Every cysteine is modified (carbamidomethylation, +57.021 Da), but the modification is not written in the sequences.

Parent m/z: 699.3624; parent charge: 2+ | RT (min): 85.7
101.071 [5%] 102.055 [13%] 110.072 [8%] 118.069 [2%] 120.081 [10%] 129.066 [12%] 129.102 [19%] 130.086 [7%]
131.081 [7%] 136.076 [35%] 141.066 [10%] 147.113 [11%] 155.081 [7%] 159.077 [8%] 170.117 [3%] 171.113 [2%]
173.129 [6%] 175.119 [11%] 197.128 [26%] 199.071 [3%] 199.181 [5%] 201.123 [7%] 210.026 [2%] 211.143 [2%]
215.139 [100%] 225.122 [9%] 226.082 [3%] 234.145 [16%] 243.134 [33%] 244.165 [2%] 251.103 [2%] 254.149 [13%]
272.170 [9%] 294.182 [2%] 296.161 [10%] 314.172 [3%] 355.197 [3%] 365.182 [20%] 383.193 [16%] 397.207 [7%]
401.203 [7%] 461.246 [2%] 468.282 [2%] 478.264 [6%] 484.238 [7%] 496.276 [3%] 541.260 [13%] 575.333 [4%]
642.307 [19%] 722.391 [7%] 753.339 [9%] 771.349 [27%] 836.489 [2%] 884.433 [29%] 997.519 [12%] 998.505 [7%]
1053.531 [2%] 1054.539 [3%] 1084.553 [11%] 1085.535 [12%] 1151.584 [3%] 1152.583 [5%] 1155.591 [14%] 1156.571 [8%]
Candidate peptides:
  EIASLIETGSYSK 0.70
  EIASIIETGSYSK 0.30
Annotated peaks, taking the likeliest candidate: a1 = 102.06, y1-18 = 129.10, y1-17 = 130.09, internal-AS-28 = 131.08, immonium Y = 136.08, internal-AS-18 = 141.07, y1 = 147.11, internal-AS = 159.08, internal-SL-28 = 173.13, internal-SL = 201.12, a2 = 215.14, b2-18 = 225.12, y2 = 234.15, b2 = 243.13, internal-SY = 251.10, b3-18 = 296.16, b3 = 314.17, b4-18 = 383.19, y3 = 397.21, b4 = 401.20, y4 = 484.24, b5-18 = 496.28, y5 = 541.26, y6 = 642.31, y7-18 = 753.34, y7 = 771.35, y8 = 884.43, y9 = 997.52, y10 = 1084.55, y11 = 1155.59

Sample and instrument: The analysed material came from Glycine max. Recorded for this sample: material: leaf; setting: growth chamber, vermiculite; time: 28 days after planting. The enzyme used for digestion was trypsin. The instrument was Q Exactive HF.